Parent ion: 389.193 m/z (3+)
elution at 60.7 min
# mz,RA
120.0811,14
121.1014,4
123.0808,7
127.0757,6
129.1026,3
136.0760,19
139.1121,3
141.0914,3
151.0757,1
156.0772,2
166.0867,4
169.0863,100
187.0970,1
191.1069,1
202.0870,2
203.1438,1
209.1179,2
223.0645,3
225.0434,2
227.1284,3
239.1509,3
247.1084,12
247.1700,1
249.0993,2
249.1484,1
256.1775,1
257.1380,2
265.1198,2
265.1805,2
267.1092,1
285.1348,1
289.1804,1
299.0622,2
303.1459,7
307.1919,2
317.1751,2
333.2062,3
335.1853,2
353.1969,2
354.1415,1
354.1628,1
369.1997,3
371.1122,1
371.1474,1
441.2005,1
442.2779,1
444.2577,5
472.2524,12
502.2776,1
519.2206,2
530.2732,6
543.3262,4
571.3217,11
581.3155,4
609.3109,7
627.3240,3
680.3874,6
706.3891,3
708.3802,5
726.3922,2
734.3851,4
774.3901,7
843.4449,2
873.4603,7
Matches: {"EYVRVSEHF": "very high, 99%"}
Modifications: none
Share of listed intensity explained: 27%
Backbone bonds with an ion: 6 of 8
Protein match: Zinc finger CCCH-type antiviral protein 1 (ZC3HAV1, Q7Z2W4)
Observed mass: 1164.557 Da
Fragment matches: 136.0760: Imm-Y; 120.0811: Imm-F; 472.2524: RVSE internal; 774.3901: y6; 873.4603: y7; 303.1459: y2; 530.2732: b4-H2O; 166.0867: y1; 734.3851: b6; 706.3891: a6; 265.1198: a2; 519.2206: y4; 354.1415: SEH internal; 285.1348: y2-H2O; 442.2779: VRVS internal

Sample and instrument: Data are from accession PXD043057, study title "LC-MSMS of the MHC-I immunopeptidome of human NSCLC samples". Sample organism: Homo sapiens. Experimental condition: material: lung tumor tissue; clinical group: non-small cell lung carcinoma; extract: MHC class I immunoprecipitation (W6/32), eluted peptides. Peptides analyzed as is, no protease digest. Spectra were acquired on orbitrap.